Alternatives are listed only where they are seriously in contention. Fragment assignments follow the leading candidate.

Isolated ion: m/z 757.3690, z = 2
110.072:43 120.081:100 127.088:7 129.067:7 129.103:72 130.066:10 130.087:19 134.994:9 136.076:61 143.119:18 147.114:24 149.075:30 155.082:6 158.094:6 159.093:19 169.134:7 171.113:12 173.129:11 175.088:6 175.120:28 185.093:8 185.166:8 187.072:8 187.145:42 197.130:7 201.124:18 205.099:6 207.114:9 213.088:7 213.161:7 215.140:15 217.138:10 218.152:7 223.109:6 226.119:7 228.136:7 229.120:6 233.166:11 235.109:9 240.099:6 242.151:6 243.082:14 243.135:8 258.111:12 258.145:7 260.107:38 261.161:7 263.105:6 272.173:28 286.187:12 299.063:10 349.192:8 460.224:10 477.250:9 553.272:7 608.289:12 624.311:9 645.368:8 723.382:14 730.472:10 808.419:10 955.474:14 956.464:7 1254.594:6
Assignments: immonium F (120.08); y1-H2O+ (129.10); y1-NH3+ (130.09); y1+ (147.11); y2-NH3+ (201.12); y2+ (218.15); b2-NH3+ (243.08); b2+ (260.11); y3+ (349.19); y4-NH3+ (460.22); y4+ (477.25); y5+ (608.29); y7+ (808.42); y8+ (955.47)
Leading candidate: MQEGIFSLMQMAK [almost certain]
Mods: none
Elemental formula: C65H108N16O19S3
Monoisotopic mass: 1512.7139 Da
Error: +6.3 ppm
Explained intensity: 37%
Species: Kuenenia stuttgartiensis

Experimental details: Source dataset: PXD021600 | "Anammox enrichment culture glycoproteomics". The study's record names Candidatus Kuenenia stuttgartensis and Candidatus Brocadia sapporoensis. Bead-beating lysis, TCA precipitation, reduction/alkylation, trypsin digestion, HLB desalting, optional ZIC glycopeptide enrichment or in-gel digestion; nanoLC C18 on Q Exactive Plus, DDA top10 (MS2 17K or 140K resolution). The sample: material: enrichment culture biomass. Protein digestion was performed with trypsin. The fragments were produced by HCD.